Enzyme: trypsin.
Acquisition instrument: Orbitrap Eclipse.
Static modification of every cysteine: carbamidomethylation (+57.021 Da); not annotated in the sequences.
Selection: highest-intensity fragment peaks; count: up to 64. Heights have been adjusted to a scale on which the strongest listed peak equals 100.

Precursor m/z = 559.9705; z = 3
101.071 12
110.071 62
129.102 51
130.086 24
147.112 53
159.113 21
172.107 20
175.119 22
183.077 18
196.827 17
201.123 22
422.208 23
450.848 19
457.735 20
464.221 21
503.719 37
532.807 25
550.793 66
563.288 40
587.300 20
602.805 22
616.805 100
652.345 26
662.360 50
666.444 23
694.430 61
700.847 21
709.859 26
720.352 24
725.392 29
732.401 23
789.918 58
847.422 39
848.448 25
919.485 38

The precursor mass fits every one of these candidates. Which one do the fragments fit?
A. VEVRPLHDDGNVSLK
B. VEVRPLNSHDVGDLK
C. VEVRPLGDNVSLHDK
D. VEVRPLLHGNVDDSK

Answer: A, VEVRPLHDDGNVSLK.

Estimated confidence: almost certain
Labelled peaks: {"y1": 147.112, "y7": 732.401, "y8": 847.422, "y13++": 725.392, "y14++": 789.918, "b6": 694.430, "b11++": 616.805, "b13++": 709.859, "y1-H2O": 129.102, "y1-NH3": 130.086, "b13-H2O++": 700.847, "a2": 201.123, "immonium H": 110.071}